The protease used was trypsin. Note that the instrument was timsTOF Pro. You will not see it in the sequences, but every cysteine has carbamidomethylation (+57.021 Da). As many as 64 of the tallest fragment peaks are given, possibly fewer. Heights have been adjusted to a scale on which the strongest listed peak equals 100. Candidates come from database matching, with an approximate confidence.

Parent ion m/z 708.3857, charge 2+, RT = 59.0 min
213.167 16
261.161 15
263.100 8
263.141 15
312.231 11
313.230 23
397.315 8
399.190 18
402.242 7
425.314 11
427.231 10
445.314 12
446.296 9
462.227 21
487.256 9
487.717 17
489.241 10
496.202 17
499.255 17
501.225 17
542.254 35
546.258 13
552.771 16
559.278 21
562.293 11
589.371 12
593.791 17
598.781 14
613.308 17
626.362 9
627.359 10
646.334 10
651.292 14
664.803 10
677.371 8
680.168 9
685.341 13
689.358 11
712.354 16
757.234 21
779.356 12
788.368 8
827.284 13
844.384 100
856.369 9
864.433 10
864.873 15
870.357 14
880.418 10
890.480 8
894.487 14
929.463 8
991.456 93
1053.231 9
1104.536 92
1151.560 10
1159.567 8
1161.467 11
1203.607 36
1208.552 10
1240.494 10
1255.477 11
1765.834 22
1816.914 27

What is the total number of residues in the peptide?
13 residues long.

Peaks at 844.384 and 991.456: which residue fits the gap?
The interval measures 147.072 and matches phenylalanine (F), residue mass 147.068.

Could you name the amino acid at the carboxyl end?
Arginine [R].

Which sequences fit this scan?
LVVLFGNNPGETR
Estimated confidence: 0.99

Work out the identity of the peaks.
b(3) 312.231, a(4) 397.315, b(4) 425.314, y(4) 462.227, y(9)-NH3++ 487.717, y(5)-NH3 542.254, y(10)++ 552.771, y(5) 559.278, y(11)-NH3++ 593.791, y(8) 844.384, y(9) 991.456, y(10) 1104.536, y(11) 1203.607

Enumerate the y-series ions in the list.
y4, y5, y8, y9, y10 and y11.

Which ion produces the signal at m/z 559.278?
At m/z 559.278: y(5), corresponding to the last 5 residues (PGETR), charge 1+.

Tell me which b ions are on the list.
b3 and b4.